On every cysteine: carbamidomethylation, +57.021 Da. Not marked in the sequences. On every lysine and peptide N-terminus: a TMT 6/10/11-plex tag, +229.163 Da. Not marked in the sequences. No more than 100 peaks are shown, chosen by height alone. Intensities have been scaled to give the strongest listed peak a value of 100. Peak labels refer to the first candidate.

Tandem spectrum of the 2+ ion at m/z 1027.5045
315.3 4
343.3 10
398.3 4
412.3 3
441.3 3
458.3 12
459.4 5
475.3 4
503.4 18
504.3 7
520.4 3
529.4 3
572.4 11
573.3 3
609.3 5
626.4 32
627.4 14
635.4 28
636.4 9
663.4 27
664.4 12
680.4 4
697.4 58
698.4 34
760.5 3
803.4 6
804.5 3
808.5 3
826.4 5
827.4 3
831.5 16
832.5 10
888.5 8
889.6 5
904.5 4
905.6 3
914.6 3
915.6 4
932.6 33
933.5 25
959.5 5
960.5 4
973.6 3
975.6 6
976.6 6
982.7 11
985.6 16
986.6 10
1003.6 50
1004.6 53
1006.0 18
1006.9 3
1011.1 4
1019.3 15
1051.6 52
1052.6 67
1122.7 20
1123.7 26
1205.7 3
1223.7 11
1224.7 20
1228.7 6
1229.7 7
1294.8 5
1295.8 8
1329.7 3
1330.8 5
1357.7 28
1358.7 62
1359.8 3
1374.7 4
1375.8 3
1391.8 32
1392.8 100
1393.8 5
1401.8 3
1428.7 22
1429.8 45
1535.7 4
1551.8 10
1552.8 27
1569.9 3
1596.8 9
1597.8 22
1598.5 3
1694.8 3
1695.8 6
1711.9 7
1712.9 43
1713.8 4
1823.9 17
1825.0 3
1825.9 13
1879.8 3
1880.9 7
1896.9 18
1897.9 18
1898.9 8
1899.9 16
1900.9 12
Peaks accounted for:
| m/z | ion |
|---|---|
| 458.3 | y4 |
| 529.4 | y5 |
| 626.4 | y6 |
| 697.4 | y7 |
| 826.4 | y8 |
| 1051.6 | y10 |
| 1122.7 | y11 |
| 1223.7 | y12 |
| 1294.8 | y13 |
| 1391.8 | y14 |
| 1551.8 | y15 |
| 1711.9 | y16 |
| 343.3 | b1 |
| 503.4 | b2 |
| 663.4 | b3 |
| 760.5 | b4 |
| 831.5 | b5 |
| 932.6 | b6 |
| 1003.6 | b7 |
| 1228.7 | b9 |
| 1357.7 | b10 |
| 1428.7 | b11 |
| 1596.8 | b13 |
| 1879.8 | b16 |
| 441.3 | y4-NH3 |
| 609.3 | y6-NH3 |
| 680.4 | y7-NH3 |
| 808.5 | y8-H2O |
| 1205.7 | y12-H2O |
| 1374.7 | y14-NH3 |
| 1694.8 | y16-NH3 |
| 914.6 | b6-H2O |
| 985.6 | b7-H2O |
| 315.3 | a1 |
| 475.3 | a2 |
| 635.4 | a3 |
| 904.5 | a6 |
| 975.6 | a7 |
| 459.4 | y4 isotope |
| 504.3 | b2 isotope |
| 627.4 | y6 isotope |
| 664.4 | b3 isotope |
| 698.4 | y7 isotope |
| 827.4 | y8 isotope |
| 832.5 | b5 isotope |
| 933.5 | b6 isotope |
| 986.6 | b7-H2O isotope |
| 1375.8 | y14-NH3 isotope |
Hits:
- LCCPATAPQEAPAPEGR (confident, 99%)
Precursor error: +1.0 ppm
Intensity explained: 47%
Observed mass: 2052.994 Da

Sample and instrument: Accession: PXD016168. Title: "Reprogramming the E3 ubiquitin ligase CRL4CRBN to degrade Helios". The specimen is from Homo sapiens. Conditions of this sample: run type: fraction series; strain: Jurkat; material: cells; health: T-cell acute lymphoblastic leukemia cell line; time: 4 hours; tmt channels: vehicle (DMSO) x3, ALV1 1 µM, ALV2 1 µM; fraction: 19. Enzyme: trypsin. The instrument was Orbitrap Fusion Lumos, and the fragmentation method was CID. The fragment scans are low resolution (about ±0.5 m/z).